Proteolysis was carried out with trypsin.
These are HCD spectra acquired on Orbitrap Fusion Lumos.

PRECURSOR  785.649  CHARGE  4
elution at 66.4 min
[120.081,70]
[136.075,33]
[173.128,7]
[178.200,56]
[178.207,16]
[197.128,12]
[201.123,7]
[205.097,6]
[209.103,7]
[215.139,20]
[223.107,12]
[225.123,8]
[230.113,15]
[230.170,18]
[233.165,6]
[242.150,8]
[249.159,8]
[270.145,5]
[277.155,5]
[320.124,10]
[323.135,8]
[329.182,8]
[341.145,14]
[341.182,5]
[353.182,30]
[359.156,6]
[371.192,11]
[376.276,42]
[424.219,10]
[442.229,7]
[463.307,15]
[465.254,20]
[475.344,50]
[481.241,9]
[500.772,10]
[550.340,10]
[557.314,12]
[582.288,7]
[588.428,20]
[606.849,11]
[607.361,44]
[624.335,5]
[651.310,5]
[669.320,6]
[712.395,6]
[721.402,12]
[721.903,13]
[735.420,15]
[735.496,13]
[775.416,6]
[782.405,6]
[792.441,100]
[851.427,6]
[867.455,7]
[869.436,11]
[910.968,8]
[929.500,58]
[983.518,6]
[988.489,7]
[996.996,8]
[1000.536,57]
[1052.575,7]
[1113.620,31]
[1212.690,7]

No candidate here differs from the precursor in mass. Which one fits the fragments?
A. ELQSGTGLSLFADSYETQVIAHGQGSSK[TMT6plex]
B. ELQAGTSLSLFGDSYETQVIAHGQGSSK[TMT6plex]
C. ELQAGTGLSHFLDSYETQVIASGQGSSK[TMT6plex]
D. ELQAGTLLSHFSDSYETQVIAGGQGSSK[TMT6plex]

The answer is ELQAGTSLSLFGDSYETQVIAHGQGSSK[TMT6plex], option B. Count of matched b and y ions: 18 for A, 20 for B, 8 for C and 8 for D.

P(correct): 99%
Assignments: y1 at 376.276 | y2 at 463.307 | y3 at 550.340 | y4 at 607.361 | y5 at 735.420 | y6 at 792.441 | y7 at 929.500 | y7^2+ at 465.254 | y8^2+ at 500.772 | y9 at 1113.620 | y9^2+ at 557.314 | y10 at 1212.690 | y10^2+ at 606.849 | y12^2+ at 721.402 | y14^2+ at 867.455 | y15^2+ at 910.968 | y17^2+ at 996.996 | b3 at 371.192 | b4 at 442.229 | b10 at 1000.536 | y6-NH3 at 775.416 | y12-H2O^2+ at 712.395 | y17-NH3^2+ at 988.489 | b2-H2O at 225.123 | b3-H2O at 353.182 | b4-H2O at 424.219 | b5-H2O at 481.241 | b6-H2O at 582.288 | b7-H2O at 669.320 | b8-H2O at 782.405 | b9-H2O at 869.436 | a2 at 215.139 | internal SL-CO at 173.128 | internal SL at 201.123 | internal FG at 205.097 | internal AH at 209.103 | internal TQ at 230.113 | internal LQ at 242.150 | internal FGD at 320.124 | internal TQV at 329.182 | internal ETQ-H2O at 341.145 | internal ETQ at 359.156 | imm(F) at 120.081 | imm(Y) at 136.075 | cleaved tag at 230.170 | y12^2+ isotope at 721.903